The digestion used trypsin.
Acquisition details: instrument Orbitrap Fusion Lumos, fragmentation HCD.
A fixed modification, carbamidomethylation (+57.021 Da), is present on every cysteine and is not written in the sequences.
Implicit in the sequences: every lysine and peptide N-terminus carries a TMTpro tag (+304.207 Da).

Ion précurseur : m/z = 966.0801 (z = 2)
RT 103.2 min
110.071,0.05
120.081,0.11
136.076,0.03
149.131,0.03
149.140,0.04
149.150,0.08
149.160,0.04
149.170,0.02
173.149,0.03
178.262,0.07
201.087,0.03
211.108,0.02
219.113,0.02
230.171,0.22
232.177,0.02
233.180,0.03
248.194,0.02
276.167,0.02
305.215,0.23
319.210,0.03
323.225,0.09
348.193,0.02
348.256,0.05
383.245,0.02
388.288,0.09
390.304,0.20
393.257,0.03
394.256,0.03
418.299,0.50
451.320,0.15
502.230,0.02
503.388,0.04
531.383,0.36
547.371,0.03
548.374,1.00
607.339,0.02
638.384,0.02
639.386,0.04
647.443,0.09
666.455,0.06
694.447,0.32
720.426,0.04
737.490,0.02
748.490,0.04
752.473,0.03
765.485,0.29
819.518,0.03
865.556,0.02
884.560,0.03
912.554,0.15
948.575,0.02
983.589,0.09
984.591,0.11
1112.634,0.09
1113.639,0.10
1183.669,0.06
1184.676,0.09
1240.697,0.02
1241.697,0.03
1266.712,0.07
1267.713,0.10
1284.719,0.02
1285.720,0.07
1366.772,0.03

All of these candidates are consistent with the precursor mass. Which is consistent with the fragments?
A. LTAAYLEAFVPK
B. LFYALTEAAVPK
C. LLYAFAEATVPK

LLYAFAEATVPK, listed as C. Ion types: b and y; matched: 6 for A, 7 for B and 14 for C.

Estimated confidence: 99%
Assignments:
- y2, 548.37
- b1, 418.30
- b2, 531.38
- b3, 694.45
- b4, 765.49
- whole tag, 305.22
- a1, 390.30
- y1, 451.32
- b5, 912.55
- imm F, 120.08
- b6 13C, 984.59
- b9-H2O 13C, 1267.71
- b7 13C, 1113.64
- b7, 1112.63
- b6, 983.59
- y3, 647.44
- b9-H2O, 1266.71
- b8, 1183.67
- a3, 666.46
- y4, 748.49
- a2, 503.39
- imm Y, 136.08
- a5, 884.56
- AE internal, 201.09
- y6, 948.58
- b9, 1284.72
- AF internal, 219.11
- a4, 737.49
- LYA internal, 348.19